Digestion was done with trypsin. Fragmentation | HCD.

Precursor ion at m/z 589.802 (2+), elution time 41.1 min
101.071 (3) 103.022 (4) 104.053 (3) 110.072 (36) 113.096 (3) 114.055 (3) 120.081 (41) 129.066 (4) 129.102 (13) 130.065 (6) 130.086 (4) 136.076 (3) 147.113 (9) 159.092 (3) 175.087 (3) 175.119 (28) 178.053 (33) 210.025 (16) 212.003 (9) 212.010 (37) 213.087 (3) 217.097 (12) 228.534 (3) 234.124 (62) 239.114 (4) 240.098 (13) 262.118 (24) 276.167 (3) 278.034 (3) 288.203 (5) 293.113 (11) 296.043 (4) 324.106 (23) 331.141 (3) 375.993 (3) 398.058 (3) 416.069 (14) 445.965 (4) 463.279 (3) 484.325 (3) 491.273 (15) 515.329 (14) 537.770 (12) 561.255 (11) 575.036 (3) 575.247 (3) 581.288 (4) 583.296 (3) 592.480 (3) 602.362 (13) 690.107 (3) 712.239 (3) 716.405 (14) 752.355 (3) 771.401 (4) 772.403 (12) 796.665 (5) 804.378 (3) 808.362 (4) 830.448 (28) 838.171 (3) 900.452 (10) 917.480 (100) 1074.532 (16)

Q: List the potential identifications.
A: {"NFSNNSNLIR": 0.99}

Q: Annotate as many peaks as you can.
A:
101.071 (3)[?] 103.022 (4)[?] 104.053 (3)[?] 110.072 (36)[?] 113.096 (3)[?] 114.055 (3)[?] 120.081 (41)[Imm-F] 129.066 (4)[?] 129.102 (13)[?] 130.065 (6)[?] 130.086 (4)[?] 136.076 (3)[?] 147.113 (9)[?] 159.092 (3)[?] 175.087 (3)[?] 175.119 (28)[y(1)] 178.053 (33)[?] 210.025 (16)[?] 212.003 (9)[?] 212.010 (37)[?] 213.087 (3)[?] 217.097 (12)[?] 228.534 (3)[?] 234.124 (62)[a(2)] 239.114 (4)[?] 240.098 (13)[?] 262.118 (24)[b(2)] 276.167 (3)[?] 278.034 (3)[?] 288.203 (5)[y(2)] 293.113 (11)[?] 296.043 (4)[?] 324.106 (23)[?] 331.141 (3)[b(3)-H2O] 375.993 (3)[?] 398.058 (3)[?] 416.069 (14)[?] 445.965 (4)[?] 463.279 (3)[?] 484.325 (3)[?] 491.273 (15)[?] 515.329 (14)[y(4)] 537.770 (12)[?] 561.255 (11)[?] 575.036 (3)[?] 575.247 (3)[?] 581.288 (4)[prec-NH3++] 583.296 (3)[?] 592.480 (3)[?] 602.362 (13)[y(5)] 690.107 (3)[?] 712.239 (3)[?] 716.405 (14)[y(6)] 752.355 (3)[?] 771.401 (4)[?] 772.403 (12)[?] 796.665 (5)[?] 804.378 (3)[?] 808.362 (4)[?] 830.448 (28)[y(7)] 838.171 (3)[?] 900.452 (10)[y(8)-NH3] 917.480 (100)[y(8)] 1074.532 (16)[?]

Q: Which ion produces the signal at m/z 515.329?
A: What appears at m/z 515.329 is y(4), namely the last 4 residues (NLIR), charge 1+.

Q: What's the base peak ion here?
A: The signal at m/z 917.480 corresponds to y(8), namely the last 8 residues (SNNSNLIR), charge 1+.

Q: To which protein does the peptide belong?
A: Zinc finger protein 263 (ZNF263, O14978), residues 386 to 395.

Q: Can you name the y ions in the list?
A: y1, y2, y4, y5, y6, y7 and y8.